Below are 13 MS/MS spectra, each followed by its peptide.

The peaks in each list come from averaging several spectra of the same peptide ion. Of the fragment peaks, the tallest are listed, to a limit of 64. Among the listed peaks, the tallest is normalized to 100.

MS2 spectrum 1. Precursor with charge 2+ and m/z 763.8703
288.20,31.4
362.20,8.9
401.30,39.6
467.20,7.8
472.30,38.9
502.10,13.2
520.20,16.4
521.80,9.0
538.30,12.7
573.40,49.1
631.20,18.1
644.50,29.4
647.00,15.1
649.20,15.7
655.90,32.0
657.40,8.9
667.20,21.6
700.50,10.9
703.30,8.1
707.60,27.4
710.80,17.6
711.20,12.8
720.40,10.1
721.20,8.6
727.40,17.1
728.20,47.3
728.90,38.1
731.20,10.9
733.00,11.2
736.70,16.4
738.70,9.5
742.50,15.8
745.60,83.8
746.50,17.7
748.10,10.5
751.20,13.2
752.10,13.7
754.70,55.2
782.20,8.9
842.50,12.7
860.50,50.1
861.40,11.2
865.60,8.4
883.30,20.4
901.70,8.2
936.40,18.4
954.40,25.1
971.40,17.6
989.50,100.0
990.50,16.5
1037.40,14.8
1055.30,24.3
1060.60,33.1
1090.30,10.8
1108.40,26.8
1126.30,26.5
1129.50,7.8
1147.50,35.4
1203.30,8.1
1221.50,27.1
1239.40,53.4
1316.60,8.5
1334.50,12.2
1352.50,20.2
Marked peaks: 288.20 -> y2 +LR, 401.30 -> y3 +I, 472.30 -> y4 +A, 573.40 -> y5 +T, 644.50 -> y6 +A, 745.60 -> y7 +T, 860.50 -> y8 +D, 989.50 -> y9 +E, 1060.60 -> y10 +A, 1147.50 -> y11 +S, 655.90 -> y12²⁺ +Y, 467.20 -> b4, 538.30 -> b5 +A, 667.20 -> b6 +E, 782.20 -> b7 +D, 883.30 -> b8 +T, 954.40 -> b9 +A, 1055.30 -> b10 +T, 1126.30 -> b11 +A, 1239.40 -> b12 +I, 1352.50 -> b13 +L, 727.40 -> y7-H2O, 842.50 -> y8-H2O, 971.40 -> y9-H2O, 1129.50 -> y11-H2O, 362.20 -> b3-H2O, 520.20 -> b5-H2O, 649.20 -> b6-H2O, 936.40 -> b9-H2O, 1037.40 -> b10-H2O, 1108.40 -> b11-H2O, 1221.50 -> b12-H2O, 1334.50 -> b13-H2O, 754.70 -> parent-H2O²⁺, 746.50 -> y7 M+1, 861.40 -> y8 M+1, 990.50 -> y9 M+1
Possible identities: {"DTYSAEDTATAILR": 0.99}
Theoretical neutral mass: 1525.7260 Da; Protein match: Cell division cycle protein 48 (cdc48, Q9P3A7); Protein positions: 25-38

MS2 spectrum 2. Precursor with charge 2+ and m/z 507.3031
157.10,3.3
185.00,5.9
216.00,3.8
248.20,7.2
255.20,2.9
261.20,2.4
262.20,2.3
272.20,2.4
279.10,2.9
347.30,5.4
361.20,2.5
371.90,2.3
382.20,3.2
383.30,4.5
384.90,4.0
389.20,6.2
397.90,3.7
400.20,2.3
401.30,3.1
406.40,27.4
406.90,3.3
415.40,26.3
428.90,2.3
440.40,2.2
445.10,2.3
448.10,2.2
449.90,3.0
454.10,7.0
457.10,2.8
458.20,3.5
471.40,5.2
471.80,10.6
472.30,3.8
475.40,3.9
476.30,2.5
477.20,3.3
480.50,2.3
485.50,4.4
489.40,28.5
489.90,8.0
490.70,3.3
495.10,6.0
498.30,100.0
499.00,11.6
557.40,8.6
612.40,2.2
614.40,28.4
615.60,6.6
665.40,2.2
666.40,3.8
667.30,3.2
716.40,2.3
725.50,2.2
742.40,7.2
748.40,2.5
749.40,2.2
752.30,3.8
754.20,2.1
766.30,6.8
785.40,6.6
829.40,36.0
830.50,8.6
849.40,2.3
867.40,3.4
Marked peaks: 248.20 -> y2 +TK, 347.30 -> y3 +V, 557.40 -> y5 +PI, 614.40 -> y6 +G, 742.40 -> y7 +Q, 829.40 -> y8 +S, 415.40 -> y8²⁺, 471.80 -> y9²⁺ +L, 185.00 -> b2 +AL, 272.20 -> b3 +S, 400.20 -> b4 +Q, 457.10 -> b5 +G, 766.30 -> b8 +PIV, 867.40 -> b9 +T, 406.40 -> y8-H2O²⁺, 382.20 -> b4-H2O, 383.30 -> b4-NH3, 748.40 -> b8-H2O, 849.40 -> b9-H2O, 157.10 -> a2, 498.30 -> parent-H2O²⁺, 615.60 -> y6 M+1, 830.50 -> y8 M+1
Possible identities: {"ALSQGPIVTK": 0.99}
Theoretical neutral mass: 1012.5917 Da; Protein match: Phosphatidylglycerol phospholipase C (SPAC4D7.02c, O14169); Protein positions: 270-279

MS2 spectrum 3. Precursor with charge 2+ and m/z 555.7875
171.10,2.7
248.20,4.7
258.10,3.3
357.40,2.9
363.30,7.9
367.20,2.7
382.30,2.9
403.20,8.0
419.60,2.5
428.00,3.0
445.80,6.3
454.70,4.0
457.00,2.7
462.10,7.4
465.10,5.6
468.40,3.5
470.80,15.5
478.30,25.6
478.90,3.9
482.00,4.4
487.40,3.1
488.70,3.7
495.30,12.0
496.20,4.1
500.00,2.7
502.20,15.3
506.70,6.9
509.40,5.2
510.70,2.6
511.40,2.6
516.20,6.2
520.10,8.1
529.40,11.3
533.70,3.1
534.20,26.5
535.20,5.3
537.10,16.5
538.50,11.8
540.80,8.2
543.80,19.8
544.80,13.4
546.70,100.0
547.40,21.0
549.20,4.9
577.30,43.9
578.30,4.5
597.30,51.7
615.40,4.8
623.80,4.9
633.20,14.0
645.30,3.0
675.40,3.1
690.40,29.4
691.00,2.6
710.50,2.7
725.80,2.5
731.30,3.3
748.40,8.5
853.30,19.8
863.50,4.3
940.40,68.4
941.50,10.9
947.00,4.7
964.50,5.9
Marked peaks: 248.20 -> y2 +TK, 363.30 -> y3 +D, 478.30 -> y4 +D, 577.30 -> y5 +V, 690.40 -> y6 +I, 853.30 -> y7 +Y, 940.40 -> y8 +S, 470.80 -> y8²⁺, 171.10 -> b2 +GI, 258.10 -> b3 +S, 534.20 -> b5 +YI, 633.20 -> b6 +V, 748.40 -> b7 +D, 863.50 -> b8 +D, 964.50 -> b9 +T, 403.20 -> b4-H2O, 516.20 -> b5-H2O, 615.40 -> b6-H2O, 546.70 -> parent-H2O²⁺, 535.20 -> b5 M+1, 578.30 -> y5 M+1, 941.50 -> y8 M+1
Possible identities: {"GISYIVDDTK": 0.99}
Theoretical neutral mass: 1109.5605 Da; Protein match: Probable tRNA-splicing endonuclease subunit sen34 (sen34, O60156); Protein positions: 68-77

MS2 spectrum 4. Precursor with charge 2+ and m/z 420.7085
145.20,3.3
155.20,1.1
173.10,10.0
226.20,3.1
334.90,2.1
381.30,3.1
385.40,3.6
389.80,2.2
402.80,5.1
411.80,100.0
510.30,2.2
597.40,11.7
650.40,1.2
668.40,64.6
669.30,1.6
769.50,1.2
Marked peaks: 381.30 -> y3 +SFK, 510.30 -> y4 +E, 597.40 -> y5 +S, 668.40 -> y6 +A, 334.90 -> y6²⁺, 385.40 -> y7²⁺ +T, 173.10 -> b2 +AT, 650.40 -> y6-H2O, 155.20 -> b2-H2O, 226.20 -> b3-H2O, 145.20 -> a2, 411.80 -> parent-H2O²⁺, 669.30 -> y6 M+1
Possible identities: {"ATASESFK": 0.99}
Theoretical neutral mass: 839.4025 Da; Protein match: Cytochrome b-c1 complex subunit 2, mitochondrial (qcr2, P78761); Protein positions: 326-333

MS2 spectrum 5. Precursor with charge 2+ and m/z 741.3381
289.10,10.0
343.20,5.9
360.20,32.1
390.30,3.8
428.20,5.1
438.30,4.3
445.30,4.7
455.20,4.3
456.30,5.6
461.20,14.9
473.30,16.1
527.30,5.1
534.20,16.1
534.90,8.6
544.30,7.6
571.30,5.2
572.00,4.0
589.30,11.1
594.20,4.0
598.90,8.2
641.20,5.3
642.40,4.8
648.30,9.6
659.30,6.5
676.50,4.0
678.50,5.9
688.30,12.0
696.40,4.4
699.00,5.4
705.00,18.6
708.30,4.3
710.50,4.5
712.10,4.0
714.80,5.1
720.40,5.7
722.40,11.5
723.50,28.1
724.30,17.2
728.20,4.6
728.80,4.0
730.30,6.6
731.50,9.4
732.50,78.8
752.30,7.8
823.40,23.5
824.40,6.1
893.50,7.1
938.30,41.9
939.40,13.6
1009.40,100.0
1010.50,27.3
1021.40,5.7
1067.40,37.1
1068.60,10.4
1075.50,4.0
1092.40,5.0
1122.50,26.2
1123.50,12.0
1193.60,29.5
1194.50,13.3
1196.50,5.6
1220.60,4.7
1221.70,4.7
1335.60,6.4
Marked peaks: 390.30 -> y3 +QDK, 461.20 -> y4 +A, 589.30 -> y5 +Q, 752.30 -> y6 +Y, 823.40 -> y7 +A, 938.30 -> y8 +D, 1009.40 -> y9 +A, 1122.50 -> y10 +I, 1193.60 -> y11 +A, 289.10 -> b2 +C(cam)Q, 360.20 -> b3 +A, 473.30 -> b4 +I, 544.30 -> b5 +A, 659.30 -> b6 +D, 730.30 -> b7 +A, 893.50 -> b8 +Y, 1021.40 -> b9 +Q, 1092.40 -> b10 +A, 1220.60 -> b11 +Q, 1335.60 -> b12 +D, 571.30 -> y5-H2O, 343.20 -> b3-NH3, 455.20 -> b4-H2O, 456.30 -> b4-NH3, 527.30 -> b5-NH3, 641.20 -> b6-H2O, 1075.50 -> b10-NH3, 445.30 -> a4, 732.50 -> parent-H2O²⁺, 824.40 -> y7 M+1, 939.40 -> y8 M+1, 1010.50 -> y9 M+1, 1123.50 -> y10 M+1, 1194.50 -> y11 M+1
Possible identities: {"C(cam)QAIADAYQAQDK": 0.99}
Theoretical neutral mass: 1480.6616 Da; Protein match: Signal recognition particle subunit srp68 (srp68, O74436); Protein positions: 435-447

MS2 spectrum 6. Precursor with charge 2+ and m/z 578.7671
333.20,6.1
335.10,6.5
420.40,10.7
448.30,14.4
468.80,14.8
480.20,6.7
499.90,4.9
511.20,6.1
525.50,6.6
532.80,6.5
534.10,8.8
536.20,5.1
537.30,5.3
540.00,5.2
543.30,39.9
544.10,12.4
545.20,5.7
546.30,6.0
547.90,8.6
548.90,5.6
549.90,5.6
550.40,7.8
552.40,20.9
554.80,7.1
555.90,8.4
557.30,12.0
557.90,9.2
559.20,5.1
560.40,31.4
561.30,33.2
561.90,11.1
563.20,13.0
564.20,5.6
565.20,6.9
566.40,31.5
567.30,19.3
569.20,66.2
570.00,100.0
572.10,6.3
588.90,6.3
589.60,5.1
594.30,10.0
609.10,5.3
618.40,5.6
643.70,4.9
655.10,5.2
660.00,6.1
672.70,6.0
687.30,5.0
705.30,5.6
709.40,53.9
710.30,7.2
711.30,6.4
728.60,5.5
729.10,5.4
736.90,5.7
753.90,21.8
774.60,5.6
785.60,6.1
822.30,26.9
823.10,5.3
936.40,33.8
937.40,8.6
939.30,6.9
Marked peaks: 333.20 -> y3 +DAK, 480.20 -> y4 +F, 594.30 -> y5 +N, 709.40 -> y6 +D, 822.30 -> y7 +L, 936.40 -> y8 +N, 468.80 -> y8²⁺, 335.10 -> b3 +GYN, 448.30 -> b4 +L, 563.20 -> b5 +D, 939.30 -> b8 +NFD, 546.30 -> b5-NH3, 570.00 -> parent-H2O²⁺, 564.20 -> b5 M+1, 710.30 -> y6 M+1, 937.40 -> y8 M+1
Possible identities: {"GYNLDNFDAK": 0.99}
Theoretical neutral mass: 1155.5197 Da; Protein match: Metaxin-like protein C409.19c (SPBC409.19c, Q9UUA5); Protein positions: 76-85

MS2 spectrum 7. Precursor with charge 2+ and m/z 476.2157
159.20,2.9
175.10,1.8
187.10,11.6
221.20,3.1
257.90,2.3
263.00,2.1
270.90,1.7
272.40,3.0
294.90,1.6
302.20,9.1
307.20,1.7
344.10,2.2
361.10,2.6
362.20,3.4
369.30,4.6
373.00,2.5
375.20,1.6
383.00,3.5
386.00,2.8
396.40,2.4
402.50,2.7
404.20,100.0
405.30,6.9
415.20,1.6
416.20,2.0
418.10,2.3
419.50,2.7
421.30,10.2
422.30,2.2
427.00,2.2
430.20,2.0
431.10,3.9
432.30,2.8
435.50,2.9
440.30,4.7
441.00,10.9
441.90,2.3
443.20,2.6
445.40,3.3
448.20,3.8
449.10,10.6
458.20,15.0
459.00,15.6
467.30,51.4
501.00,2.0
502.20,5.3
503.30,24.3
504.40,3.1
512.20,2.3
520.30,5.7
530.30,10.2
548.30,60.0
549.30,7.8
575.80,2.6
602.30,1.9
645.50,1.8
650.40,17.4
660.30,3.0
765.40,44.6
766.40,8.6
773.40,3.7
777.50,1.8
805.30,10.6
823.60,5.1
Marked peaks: 307.20 -> y2 +C(cam)K, 404.20 -> y3 +P, 503.30 -> y4 +V, 650.40 -> y5 +F, 765.40 -> y6 +D, 187.10 -> b2 +GE, 302.20 -> b3 +D, 449.10 -> b4 +F, 548.30 -> b5 +V, 805.30 -> b7 +PC(cam), 431.10 -> b4-H2O, 530.30 -> b5-H2O, 159.20 -> a2, 421.30 -> a4, 520.30 -> a5, 467.30 -> parent-H2O²⁺, 405.30 -> y3 M+1, 504.40 -> y4 M+1, 549.30 -> b5 M+1, 766.40 -> y6 M+1
Possible identities: {"GEDFVPC(cam)K": 0.99}
Theoretical neutral mass: 950.4168 Da; Protein match: Cytochrome c oxidase subunit 12, mitochondrial (cox12, O94581); Protein positions: 48-55

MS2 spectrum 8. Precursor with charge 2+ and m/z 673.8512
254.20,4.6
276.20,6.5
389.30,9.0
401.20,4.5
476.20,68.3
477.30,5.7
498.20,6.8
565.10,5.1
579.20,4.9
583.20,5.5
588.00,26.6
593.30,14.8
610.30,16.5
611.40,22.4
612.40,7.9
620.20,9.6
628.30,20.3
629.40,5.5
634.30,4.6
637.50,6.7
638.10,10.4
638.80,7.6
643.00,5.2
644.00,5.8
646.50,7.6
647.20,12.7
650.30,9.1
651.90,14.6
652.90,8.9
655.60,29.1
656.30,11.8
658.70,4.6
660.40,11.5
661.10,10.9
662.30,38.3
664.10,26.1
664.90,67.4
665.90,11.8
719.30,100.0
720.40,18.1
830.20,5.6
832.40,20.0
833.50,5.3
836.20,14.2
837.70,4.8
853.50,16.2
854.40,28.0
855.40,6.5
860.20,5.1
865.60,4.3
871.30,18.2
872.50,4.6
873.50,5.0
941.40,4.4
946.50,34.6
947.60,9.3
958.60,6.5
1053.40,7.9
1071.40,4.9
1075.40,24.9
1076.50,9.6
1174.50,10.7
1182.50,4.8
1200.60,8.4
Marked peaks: 276.20 -> y2 +EK, 389.30 -> y3 +I, 476.20 -> y4 +S, 662.30 -> y5 +W, 719.30 -> y6 +G, 832.40 -> y7 +L, 946.50 -> y8 +N, 1075.40 -> y9 +E, 1174.50 -> y10 +V, 588.00 -> y10²⁺, 401.20 -> b4, 628.30 -> b6 +NL, 871.30 -> b8 +GW, 1071.40 -> b10 +SI, 1200.60 -> b11 +E, 254.20 -> b3-H2O, 498.20 -> b5-NH3, 610.30 -> b6-H2O, 854.40 -> b8-NH3, 941.40 -> b9-NH3, 1053.40 -> b10-H2O, 1182.50 -> b11-H2O, 664.90 -> parent-H2O²⁺, 477.30 -> y4 M+1, 629.40 -> b6 M+1, 720.40 -> y6 M+1, 833.50 -> y7 M+1, 855.40 -> b8-NH3 M+1, 947.60 -> y8 M+1, 1076.50 -> y9 M+1
Possible identities: {"ATVENLGWSIEK": 0.99}
Theoretical neutral mass: 1345.6878 Da; Protein match: Endoplasmic reticulum transmembrane helix translocase (cta4, O14072); Protein positions: 551-562

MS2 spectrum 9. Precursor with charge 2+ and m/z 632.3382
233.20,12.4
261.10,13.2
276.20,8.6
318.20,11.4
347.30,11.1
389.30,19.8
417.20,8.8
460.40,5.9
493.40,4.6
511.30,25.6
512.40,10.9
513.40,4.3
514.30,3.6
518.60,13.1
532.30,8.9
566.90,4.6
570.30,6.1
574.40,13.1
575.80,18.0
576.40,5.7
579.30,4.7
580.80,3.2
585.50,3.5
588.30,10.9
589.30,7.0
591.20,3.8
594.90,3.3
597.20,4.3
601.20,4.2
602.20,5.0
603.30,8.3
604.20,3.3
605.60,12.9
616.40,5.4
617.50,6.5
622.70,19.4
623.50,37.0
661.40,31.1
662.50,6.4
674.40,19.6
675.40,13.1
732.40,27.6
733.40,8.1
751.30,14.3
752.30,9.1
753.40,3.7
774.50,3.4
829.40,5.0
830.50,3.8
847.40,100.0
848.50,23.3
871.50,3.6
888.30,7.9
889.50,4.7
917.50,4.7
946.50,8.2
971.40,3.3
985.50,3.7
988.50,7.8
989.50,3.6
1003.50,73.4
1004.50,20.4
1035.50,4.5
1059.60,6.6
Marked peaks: 276.20 -> y2 +TR, 347.30 -> y3 +A, 460.40 -> y4 +L, 574.40 -> y5 +N, 661.40 -> y6 +S, 732.40 -> y7 +A, 847.40 -> y8 +D, 946.50 -> y9 +V, 1003.50 -> y10 +G, 575.80 -> y11²⁺ +F, 261.10 -> b2 +IF, 318.20 -> b3 +G, 417.20 -> b4 +V, 532.30 -> b5 +D, 603.30 -> b6 +A, 917.50 -> b9 +SNL, 988.50 -> b10 +A, 829.40 -> y8-H2O, 985.50 -> y10-H2O, 233.20 -> a2, 389.30 -> a4, 623.50 -> parent-H2O²⁺, 604.20 -> b6 M+1, 662.50 -> y6 M+1, 733.40 -> y7 M+1, 848.50 -> y8 M+1, 989.50 -> b10 M+1, 1004.50 -> y10 M+1
Possible identities: {"IFGVDASNLATR": 0.99}
Theoretical neutral mass: 1262.6619 Da; Protein match: Heat shock protein 70 homolog lhs1 (SPAC1F5.06, Q10061); Protein positions: 69-80

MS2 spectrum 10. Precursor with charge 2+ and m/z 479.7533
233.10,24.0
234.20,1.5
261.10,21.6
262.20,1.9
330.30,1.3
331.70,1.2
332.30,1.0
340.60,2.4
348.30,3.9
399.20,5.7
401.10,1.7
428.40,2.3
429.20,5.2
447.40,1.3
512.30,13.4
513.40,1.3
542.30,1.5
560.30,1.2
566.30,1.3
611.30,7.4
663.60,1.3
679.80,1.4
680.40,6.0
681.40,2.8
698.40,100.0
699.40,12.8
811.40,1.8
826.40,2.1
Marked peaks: 399.20 -> y3 +HEN, 512.30 -> y4 +L, 611.30 -> y5 +V, 698.40 -> y6 +S, 261.10 -> b2 +FL, 348.30 -> b3 +S, 826.40 -> b7, 680.40 -> y6-H2O, 429.20 -> b4-H2O, 233.10 -> a2, 513.40 -> y4 M+1, 699.40 -> y6 M+1
Possible identities: {"FLSVLHEN": 0.99}
Theoretical neutral mass: 957.4920 Da; Protein match: Large ribosomal subunit protein uL4B (rpl401, Q9P784); Protein positions: 356-363

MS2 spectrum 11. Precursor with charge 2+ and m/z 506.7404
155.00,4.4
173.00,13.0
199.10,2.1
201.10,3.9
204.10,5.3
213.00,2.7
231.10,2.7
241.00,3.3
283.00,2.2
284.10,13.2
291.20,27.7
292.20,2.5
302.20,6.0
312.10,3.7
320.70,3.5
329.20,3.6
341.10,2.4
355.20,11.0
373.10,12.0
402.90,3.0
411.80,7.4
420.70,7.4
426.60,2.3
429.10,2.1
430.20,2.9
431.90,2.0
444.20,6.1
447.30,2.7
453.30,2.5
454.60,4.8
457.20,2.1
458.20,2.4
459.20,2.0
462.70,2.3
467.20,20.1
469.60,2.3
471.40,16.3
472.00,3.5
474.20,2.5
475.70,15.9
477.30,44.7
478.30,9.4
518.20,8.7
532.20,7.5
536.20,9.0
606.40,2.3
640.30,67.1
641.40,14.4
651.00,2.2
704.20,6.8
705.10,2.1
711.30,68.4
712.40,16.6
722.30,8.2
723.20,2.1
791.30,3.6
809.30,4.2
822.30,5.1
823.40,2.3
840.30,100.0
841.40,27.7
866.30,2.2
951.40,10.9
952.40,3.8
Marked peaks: 204.10 -> y2 +GK, 291.20 -> y3 +S, 477.30 -> y4 +W, 640.30 -> y5 +Y, 711.30 -> y6 +A, 840.30 -> y7 +E, 420.70 -> y7²⁺, 471.40 -> y8²⁺ +T, 173.00 -> b2 +AT, 302.20 -> b3 +E, 373.10 -> b4 +A, 536.20 -> b5 +Y, 722.30 -> b6 +W, 809.30 -> b7 +S, 866.30 -> b8 +G, 822.30 -> y7-H2O, 155.00 -> b2-H2O, 284.10 -> b3-H2O, 355.20 -> b4-H2O, 518.20 -> b5-H2O, 704.20 -> b6-H2O, 791.30 -> b7-H2O, 478.30 -> y4 M+1, 641.40 -> y5 M+1, 705.10 -> b6-H2O M+1, 712.40 -> y6 M+1, 723.20 -> b6 M+1, 841.40 -> y7 M+1
Possible identities: {"ATEAYWSGK": 0.99}
Theoretical neutral mass: 1011.4662 Da; Protein match: Probable 5-methyltetrahydropteroyltriglutamate--homocysteine methyltransferase (met26, Q9UT19); Protein positions: 21-29

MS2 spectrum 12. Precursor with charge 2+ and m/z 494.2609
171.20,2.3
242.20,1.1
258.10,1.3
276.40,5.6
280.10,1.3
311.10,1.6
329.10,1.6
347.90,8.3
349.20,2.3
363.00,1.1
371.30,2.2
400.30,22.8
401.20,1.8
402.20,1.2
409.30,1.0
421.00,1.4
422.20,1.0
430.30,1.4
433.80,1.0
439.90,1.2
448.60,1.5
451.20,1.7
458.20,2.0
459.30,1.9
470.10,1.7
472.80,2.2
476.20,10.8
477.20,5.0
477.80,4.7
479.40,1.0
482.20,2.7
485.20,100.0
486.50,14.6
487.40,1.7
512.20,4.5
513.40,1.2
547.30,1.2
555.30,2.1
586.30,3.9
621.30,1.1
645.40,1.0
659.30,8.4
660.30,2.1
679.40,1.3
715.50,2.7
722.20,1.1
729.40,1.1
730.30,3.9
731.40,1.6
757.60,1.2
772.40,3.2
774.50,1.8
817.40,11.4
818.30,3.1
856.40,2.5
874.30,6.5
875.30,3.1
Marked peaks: 349.20 -> y3 +TTK, 512.20 -> y4 +Y, 659.30 -> y5 +F, 730.30 -> y6 +A, 817.40 -> y7 +S, 874.30 -> y8 +G, 171.20 -> b2 +IG, 476.20 -> b5 +SAF, 400.30 -> y7-H2O²⁺, 856.40 -> y8-H2O, 458.20 -> b5-H2O, 485.20 -> parent-H2O²⁺, 660.30 -> y5 M+1, 731.40 -> y6 M+1, 818.30 -> y7 M+1, 875.30 -> y8 M+1
Possible identities: {"IGSAFYTTK": 0.99}
Theoretical neutral mass: 986.5073 Da

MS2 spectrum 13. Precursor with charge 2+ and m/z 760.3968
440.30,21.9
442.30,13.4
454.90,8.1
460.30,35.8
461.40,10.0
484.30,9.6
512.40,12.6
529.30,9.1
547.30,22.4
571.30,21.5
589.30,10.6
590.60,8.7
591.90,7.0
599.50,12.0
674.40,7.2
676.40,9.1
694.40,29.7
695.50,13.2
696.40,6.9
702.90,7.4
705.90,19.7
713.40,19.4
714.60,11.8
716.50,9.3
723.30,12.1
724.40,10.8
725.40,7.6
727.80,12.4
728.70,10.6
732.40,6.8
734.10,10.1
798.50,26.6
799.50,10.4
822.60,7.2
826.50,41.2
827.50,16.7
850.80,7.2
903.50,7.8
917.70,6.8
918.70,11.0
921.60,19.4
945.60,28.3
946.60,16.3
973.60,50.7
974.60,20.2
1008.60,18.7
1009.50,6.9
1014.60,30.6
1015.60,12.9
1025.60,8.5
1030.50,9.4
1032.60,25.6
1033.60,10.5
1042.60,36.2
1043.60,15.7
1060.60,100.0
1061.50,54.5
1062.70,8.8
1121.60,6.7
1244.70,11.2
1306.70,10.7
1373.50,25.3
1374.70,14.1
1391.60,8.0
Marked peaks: 460.30 -> y4, 547.30 -> y5 +S, 694.40 -> y6 +F, 921.60 -> y9 +GGI, 1008.60 -> y10 +S, 1121.60 -> y11 +I, 1306.70 -> y13 +GQ, 512.40 -> b5, 599.50 -> b6 +S, 713.40 -> b8 +GG, 826.50 -> b9 +I, 973.60 -> b10 +F, 1060.60 -> b11 +S, 1244.70 -> b13 +PS, 442.30 -> y4-H2O, 529.30 -> y5-H2O, 676.40 -> y6-H2O, 903.50 -> y9-H2O, 1042.60 -> b11-H2O, 484.30 -> a5, 571.30 -> a6, 798.50 -> a9, 945.60 -> a10, 1032.60 -> a11, 695.50 -> y6 M+1, 714.60 -> b8 M+1, 827.50 -> b9 M+1, 974.60 -> b10 M+1, 1009.50 -> y10 M+1, 1061.50 -> b11 M+1
Possible identities: {"GRGQISGGIFSPSEK": 0.99}
Theoretical neutral mass: 1518.7791 Da; Protein match: Cytochrome c oxidase polypeptide 5, mitochondrial (cox5, O74988); Protein positions: 169-183

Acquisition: The sample was obtained from Schizosaccharomyces pombe. Fragmentation technique: CID. MS2 resolution: low (0.5 m/z tolerance).